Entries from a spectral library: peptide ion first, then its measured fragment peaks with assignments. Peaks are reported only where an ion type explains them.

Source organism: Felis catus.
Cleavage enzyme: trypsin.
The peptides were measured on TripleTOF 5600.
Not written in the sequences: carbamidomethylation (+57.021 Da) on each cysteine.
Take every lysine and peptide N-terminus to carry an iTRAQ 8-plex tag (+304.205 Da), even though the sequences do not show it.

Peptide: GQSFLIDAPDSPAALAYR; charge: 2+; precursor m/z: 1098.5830
175.119 ... 20 "y1+" | 305.212 ... 21 "tag ion" | 409.227 ... 14 "y3+" | 490.285 ... 20 "b2+" | 559.316 ... 10 "b3-H2O+" |
577.325 ... 19 "b3+" | 593.336 ... 9 "y5+" | 706.380 ... 8 "b4-H2O+" | 724.386 ... 18 "b4+" | 761.445 ... 24 "y7+" |
809.487 ... 17 "a5+" | 837.478 ... 41 "b5+" | 848.459 ... 53 "y8+" | 950.563 ... 14 "b6+" | 1060.530 ... 34 "y10+" |
1065.587 ... 57 "b7+" | 1089.572 ... 13 "precursor-H2O++" | 1090.052 ... 22 "precursor-NH3++" | 1114.563 ... 7 "y11-NH3+" | 1131.581 ... 100 "y11+" |
1136.612 ... 21 "b8+" | 1246.617 ... 65 "y12+" | 1359.674 ... 14 "y13+" | 1435.765 ... 9 "b11+" | 1472.791 ... 29 "y14+"
Reliability: 99%

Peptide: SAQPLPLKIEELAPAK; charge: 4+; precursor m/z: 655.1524
305.214 ... 19 "tag ion" | 392.247 ... 23 "b1+" | 435.286 ... 8 "a2+" | 445.264 ... 11 "b2-H2O+" | 451.317 ... 39 "y1+" |
463.279 ... 22 "b2+" | 522.348 ... 19 "y2+" | 591.329 ... 100 "b3+" | 619.401 ... 30 "y3+" | 643.445 ... 12 "internal PLK" |
688.390 ... 8 "b4+" | 801.477 ... 6 "b5+" | 885.567 ... 10 "internal PLKIE" | 1174.678 ... 5 "y8+"
Reliability: 99%